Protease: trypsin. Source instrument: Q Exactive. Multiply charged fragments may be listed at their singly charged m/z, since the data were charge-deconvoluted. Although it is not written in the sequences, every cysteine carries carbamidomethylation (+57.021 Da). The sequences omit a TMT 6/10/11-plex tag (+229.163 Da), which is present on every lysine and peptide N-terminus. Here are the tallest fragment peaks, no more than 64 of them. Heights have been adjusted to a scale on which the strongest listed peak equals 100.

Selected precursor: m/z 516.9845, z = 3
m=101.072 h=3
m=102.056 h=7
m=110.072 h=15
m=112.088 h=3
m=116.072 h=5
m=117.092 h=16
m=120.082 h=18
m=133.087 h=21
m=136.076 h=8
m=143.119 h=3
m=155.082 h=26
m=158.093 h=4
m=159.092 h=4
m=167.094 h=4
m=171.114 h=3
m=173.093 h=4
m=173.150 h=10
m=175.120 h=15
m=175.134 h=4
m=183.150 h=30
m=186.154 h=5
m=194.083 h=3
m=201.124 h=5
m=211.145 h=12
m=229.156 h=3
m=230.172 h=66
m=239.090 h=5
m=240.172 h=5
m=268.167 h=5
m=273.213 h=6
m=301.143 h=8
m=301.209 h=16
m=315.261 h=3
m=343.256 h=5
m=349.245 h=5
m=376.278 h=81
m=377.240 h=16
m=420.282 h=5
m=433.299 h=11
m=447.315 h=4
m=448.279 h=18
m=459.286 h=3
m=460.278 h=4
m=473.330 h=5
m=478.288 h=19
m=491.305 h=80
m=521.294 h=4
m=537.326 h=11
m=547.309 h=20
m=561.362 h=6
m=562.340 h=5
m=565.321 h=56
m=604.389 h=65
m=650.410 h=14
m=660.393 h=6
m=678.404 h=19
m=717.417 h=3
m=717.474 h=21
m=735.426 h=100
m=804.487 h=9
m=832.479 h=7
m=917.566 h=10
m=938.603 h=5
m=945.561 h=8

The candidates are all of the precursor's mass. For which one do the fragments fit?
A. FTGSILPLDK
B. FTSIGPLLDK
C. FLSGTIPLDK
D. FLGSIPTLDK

B, namely FTSIGPLLDK. Counting the matched b and y ions gives 7 for A, 11 for B, 6 for C and 5 for D.

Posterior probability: 99%
Ions assigned: 376.28 y_1, 491.31 y_2, 604.39 y_3, 717.47 y_4, 377.24 b_1, 478.29 b_2, 565.32 b_3, 678.40 b_4, 735.43 b_5, 832.48 b_6, 945.56 b_7, 460.28 b_2-H2O, 547.31 b_3-H2O, 660.39 b_4-H2O, 717.42 b_5-H2O, 349.25 a_1, 537.33 a_3, 650.41 a_4, 804.49 a_6, 917.57 a_7, 143.12 internal-IG-CO, 155.08 internal-GP, 171.11 internal-IG, 183.15 internal-PL-CO, 201.12 internal-SI, 211.15 internal-PL, 268.17 internal-IGP, 120.08 imm F, 230.17 whole tag